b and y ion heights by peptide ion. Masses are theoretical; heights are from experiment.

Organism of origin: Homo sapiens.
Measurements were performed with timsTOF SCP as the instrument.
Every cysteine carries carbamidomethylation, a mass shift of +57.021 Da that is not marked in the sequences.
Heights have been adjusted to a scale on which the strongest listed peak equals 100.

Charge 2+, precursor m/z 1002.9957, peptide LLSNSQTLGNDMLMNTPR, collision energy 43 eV
272.1717 74 y2
314.2074 21 b3
373.2194 90 y3
428.2504 69 b4
487.2623 91 y4
515.2824 100 b5
618.3028 81 y5
643.3409 63 b6
731.3868 72 y6
744.3887 37 b7
857.4727 55 b8
862.4274 33 y7
914.4942 76 b9
977.4543 41 y8
1143.5641 36 b11
1148.5187 31 y10
1490.7090 41 y13

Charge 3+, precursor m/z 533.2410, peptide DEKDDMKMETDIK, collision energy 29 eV
260.1969 69 y2
431.6842 75 b7++
476.2715 81 y4
488.1987 70 b4
497.2044 90 b8++
603.2256 52 b5
605.3141 94 y5
612.2496 76 b10++
613.2756 65 y10++
669.7631 80 b11++
677.3231 78 y11++
734.2662 67 b6
736.3546 100 y6
864.4495 36 y7

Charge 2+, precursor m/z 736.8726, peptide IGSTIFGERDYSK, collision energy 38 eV
234.1448 100 y2
359.1925 50 b4
397.2082 51 y3
472.2766 67 b5
619.3450 61 b6
668.3362 75 y5
797.3788 53 y6
854.4003 72 y7
1001.4687 68 y8
1076.5371 82 b10
1114.5527 51 y9
1215.6005 98 y10
1239.6005 70 b11
1326.6324 20 b12

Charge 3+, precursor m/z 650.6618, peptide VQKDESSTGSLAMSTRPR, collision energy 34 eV
228.1343 64 b2
272.1717 53 y2
509.7768 28 y9++
538.2875 94 y10++
600.2988 100 b5
632.3273 71 y12++
675.8433 70 y13++
687.3308 56 b6
747.3930 70 y6
774.3628 58 b7
797.8781 81 y15++
861.9256 69 y16++

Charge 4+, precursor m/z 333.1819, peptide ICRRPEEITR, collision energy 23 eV
276.1666 50 y2
293.6657 83 b4++
389.2507 18 y3
406.7134 70 b6++
430.2231 38 b3
450.7485 27 y7++
471.2347 100 b7++
518.2933 47 y4
586.3242 43 b4
647.3359 25 y5
744.3887 34 y6
812.4196 23 b6

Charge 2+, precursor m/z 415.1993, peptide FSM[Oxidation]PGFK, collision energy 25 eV
294.1812 27 y2
351.2027 59 y3
382.1431 25 b3
448.2554 99 y4
595.2908 40 y5
682.3229 100 y6

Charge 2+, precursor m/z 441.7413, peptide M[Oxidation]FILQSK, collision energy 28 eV
234.1448 62 y2
362.2034 69 y3
408.1952 34 b3
475.2875 100 y4
588.3715 50 y5
735.4399 58 y6

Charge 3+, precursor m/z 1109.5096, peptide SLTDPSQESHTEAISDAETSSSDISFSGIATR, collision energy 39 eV
276.1666 55 y2
347.2037 83 y3
517.3093 46 y5
604.3413 49 y6
692.3047 66 b13++
714.8519 81 y14++
729.3414 27 b7
751.4097 100 y7
792.3629 43 b15++
814.8917 57 y16++
838.4418 78 y8
945.4160 35 b9
949.9161 75 b18++
951.5258 72 y9
1000.4400 65 b19++
1007.9818 24 y20++
1043.9561 71 b20++
1066.5527 37 y10
1087.4720 47 b21++
1153.5848 49 y11
1240.6168 26 y12
1245.0436 56 b24++
1362.0938 45 b26++
1405.6097 93 b27++

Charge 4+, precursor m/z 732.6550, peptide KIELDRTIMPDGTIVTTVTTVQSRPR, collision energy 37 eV
272.1717 58 y2
371.7196 47 y6++
422.2434 26 y7++
428.7480 30 b7++
485.2900 100 b8++
515.3049 11 y4
550.8102 53 b9++
572.8253 38 y10++
599.3367 46 b10++
599.3399 51 b5
623.3491 30 y11++
643.3634 17 y5
656.8501 57 b11++
672.8834 43 y12++
735.8847 45 b13++
808.4600 58 y15++
841.9609 45 b15++
865.9734 33 y16++
914.4998 75 y17++
944.5272 25 y8
1043.5956 33 y9
1087.0859 48 y20++